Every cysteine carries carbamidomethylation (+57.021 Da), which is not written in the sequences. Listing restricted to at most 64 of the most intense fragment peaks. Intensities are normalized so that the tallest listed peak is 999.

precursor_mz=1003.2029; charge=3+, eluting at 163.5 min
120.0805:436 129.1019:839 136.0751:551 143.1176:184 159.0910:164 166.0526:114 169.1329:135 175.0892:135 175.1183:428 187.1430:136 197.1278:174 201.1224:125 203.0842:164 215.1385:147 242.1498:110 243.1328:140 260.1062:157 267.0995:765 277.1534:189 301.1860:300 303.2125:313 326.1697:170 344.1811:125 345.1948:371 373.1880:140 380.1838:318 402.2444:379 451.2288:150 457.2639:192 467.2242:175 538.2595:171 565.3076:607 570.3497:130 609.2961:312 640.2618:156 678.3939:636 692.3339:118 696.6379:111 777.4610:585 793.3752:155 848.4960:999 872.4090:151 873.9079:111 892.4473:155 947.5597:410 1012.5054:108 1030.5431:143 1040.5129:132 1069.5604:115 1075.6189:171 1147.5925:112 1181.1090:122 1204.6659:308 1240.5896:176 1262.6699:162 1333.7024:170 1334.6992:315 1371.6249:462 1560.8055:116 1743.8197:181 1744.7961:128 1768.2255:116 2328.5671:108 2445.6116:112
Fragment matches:
y1 +R	175.1183
y4 +AGV	402.2444
y5 +Y	565.3076
y6 +I	678.3939
y7 +V	777.4610
y8 +A	848.4960
y9 +V	947.5597
y10 +Q	1075.6189
y11 +E	1204.6659
y12 +E	1333.7024
b2 +LT	215.1385
b3 +E	344.1811
b4 +L	457.2639
b5 +L	570.3497
b14	1560.8055
b2-H2O	197.1278
b3-H2O	326.1697
a2	187.1430
internal MA-CO	175.0892
internal MA	203.0842
internal EL	243.1328
internal IY	277.1534
imm. Y	136.0751
y12+i	1334.6992
Leading candidate: LTELLKQGQYSPMAIEEQVAVIYAGVR picked at isotope +1
Assignment confidence: 90%
Chemical formula: C135H220N34O41S
Theoretical neutral mass: 3005.5896 Da
Source protein: ATP synthase F(1) complex subunit alpha, mitochondrial (ATP5F1A, P25705)
Protein positions: 467-493
Species: Homo sapiens
Order taken from the database: L1-T2, K6-A14, A24-V26

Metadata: The sample material stems from Homo sapiens. Conditions of this sample: method: strong cation exchange fractionation; extract: strong cation exchange peptide fraction; fraction: SCX fraction X. The peptides result from digestion with trypsin. Fragmentation type: HCD.